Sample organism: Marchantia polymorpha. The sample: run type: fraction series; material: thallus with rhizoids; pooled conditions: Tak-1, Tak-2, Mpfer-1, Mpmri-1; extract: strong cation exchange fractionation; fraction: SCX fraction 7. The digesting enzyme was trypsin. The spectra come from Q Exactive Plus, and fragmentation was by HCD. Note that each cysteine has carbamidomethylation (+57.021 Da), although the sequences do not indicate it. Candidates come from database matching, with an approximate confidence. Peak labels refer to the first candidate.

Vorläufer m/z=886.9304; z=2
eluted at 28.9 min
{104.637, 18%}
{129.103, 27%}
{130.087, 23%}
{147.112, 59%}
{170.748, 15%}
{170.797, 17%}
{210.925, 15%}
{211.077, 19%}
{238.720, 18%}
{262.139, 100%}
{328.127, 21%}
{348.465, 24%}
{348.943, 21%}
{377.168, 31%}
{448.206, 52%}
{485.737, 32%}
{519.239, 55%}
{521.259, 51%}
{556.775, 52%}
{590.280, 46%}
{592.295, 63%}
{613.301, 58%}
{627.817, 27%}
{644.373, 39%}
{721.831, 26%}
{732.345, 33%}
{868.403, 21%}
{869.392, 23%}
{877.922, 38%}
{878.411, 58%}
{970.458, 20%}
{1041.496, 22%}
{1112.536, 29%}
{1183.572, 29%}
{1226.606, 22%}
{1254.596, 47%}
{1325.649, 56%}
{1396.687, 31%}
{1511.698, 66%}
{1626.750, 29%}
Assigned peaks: 147.112 y1 +K, 262.139 y2 +D, 377.168 y3 +D, 448.206 y4 +A, 519.239 y5 +A, 590.280 y6 +A, 732.345 y8 +AA, 613.301 b5, 970.458 b9, 485.737 b9(2+), 1041.496 b10 +A, 521.259 b10(2+), 1112.536 b11 +A, 556.775 b11(2+), 1183.572 b12 +A, 592.295 b12(2+), 1254.596 b13 +A, 627.817 b13(2+), 1325.649 b14 +A, 1396.687 b15 +A, 1511.698 b16 +D, 1626.750 b17 +D, 129.103 y1-H2O, 130.087 y1-NH3, 877.922 p-H2O(2+), 878.411 p-NH3(2+)
Interpretation: RVQNDQSAAAAAAAADDK
Probability correct: 99%
Molecular formula: C70H117N25O29
Theoretical neutral mass: 1771.8449 Da
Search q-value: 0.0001
Residues whose order the peaks leave open: R1-D5, Q6-A9